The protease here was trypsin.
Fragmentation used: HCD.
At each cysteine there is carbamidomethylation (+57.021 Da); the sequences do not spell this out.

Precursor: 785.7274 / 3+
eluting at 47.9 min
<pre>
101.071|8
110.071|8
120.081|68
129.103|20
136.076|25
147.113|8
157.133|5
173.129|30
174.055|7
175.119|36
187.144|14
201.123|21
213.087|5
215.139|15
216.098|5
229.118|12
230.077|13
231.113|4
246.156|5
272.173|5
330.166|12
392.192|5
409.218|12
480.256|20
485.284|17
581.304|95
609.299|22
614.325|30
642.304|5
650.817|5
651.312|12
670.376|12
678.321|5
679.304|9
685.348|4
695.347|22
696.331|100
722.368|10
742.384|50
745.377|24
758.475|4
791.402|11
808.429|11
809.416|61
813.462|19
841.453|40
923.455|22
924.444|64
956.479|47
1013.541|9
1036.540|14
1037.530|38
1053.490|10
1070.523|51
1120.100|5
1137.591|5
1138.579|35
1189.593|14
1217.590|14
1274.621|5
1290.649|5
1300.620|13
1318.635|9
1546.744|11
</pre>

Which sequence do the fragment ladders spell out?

Precursor m/z = 785.7274, charge = 3+, neutral mass = 2354.160 Da.

The y-ion series, read from the C-terminus, with a start of 19.018 (water plus a proton):
y1 175.119: +156.101 = R
y2 246.156: +71.037 = A
y3 409.218: +163.062 = Y
y4 480.256: +71.038 = A
y5 581.304: +101.048 = T
y6 696.331: +115.027 = a gap consistent with D
y7 809.416: +113.085 = L/I
y8 924.444: +115.028 = D
y9 1037.530: +113.086 = L/I
y10 1138.579: +101.049 = T
Remainder from the last y ion to MH+: 1216.59 = an open gap

The b ions, taken from the N-terminus, build up from a proton (1.007):
b ion 485.284: +484.277 = an open gap
b ion 614.325: +129.041 = E
b ion 742.384: +128.059 = Q
b ion 841.453: +99.069 = V
b ion 956.479: +115.026 = D
b ion 1070.523: +114.044 = N
b ion 1217.590: +147.067 = F
b ion 1318.635: +101.045 = T
b ion 1546.744: +228.109 = a gap (could be D + L/I, or E + V, or M + P, in either order)

So far the sequence reads [484.277 Da]EQVDNFTLDL[115.027 Da]TAYAR, with masses in place of the unread parts. L = Leu or Ile.

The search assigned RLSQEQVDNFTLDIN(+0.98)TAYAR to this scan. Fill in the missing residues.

Gap 484.277 -> RLSQ (484.276)
Gap 115.027 -> N(+0.98) (115.027)
Peptide mass: 2354.150 Da (calculated).

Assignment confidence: strong
Annotation: 101.071 [immonium Q]; 120.081 [immonium F]; 136.076 [immonium Y]; 173.129 [LS-CO internal]; 175.119 [y1+]; 187.144 [TL-CO internal]; 201.123 [LS internal]; 215.139 [TL internal]; 216.098 [SQ internal]; 229.118 [LD internal]; 230.077 [DN internal]; 246.156 [y2+]; 330.166 [TLD internal]; 392.192 [y3-NH3+]; 409.218 [y3+]; 480.256 [y4+]; 485.284 [b4+]; 581.304 [y5+]; 609.299 [b10++]; 614.325 [b5+]; 650.817 [b11-H2O++]; 651.312 [b11-NH3++]; 678.321 [y6-H2O+]; 679.304 [y6-NH3+]; 696.331 [y6+]; 742.384 [b6+]; 791.402 [y7-H2O+]; 809.416 [y7+]; 813.462 [a7+]; 841.453 [b7+]; 924.444 [y8+]; 956.479 [b8+]; 1037.530 [y9+]; 1053.490 [b9-NH3+]; 1070.523 [b9+]; 1138.579 [y10+]; 1189.593 [a10+]; 1217.590 [b10+]; 1290.649 [a11+]; 1300.620 [b11-H2O+]; 1318.635 [b11+]; 1546.744 [b13+]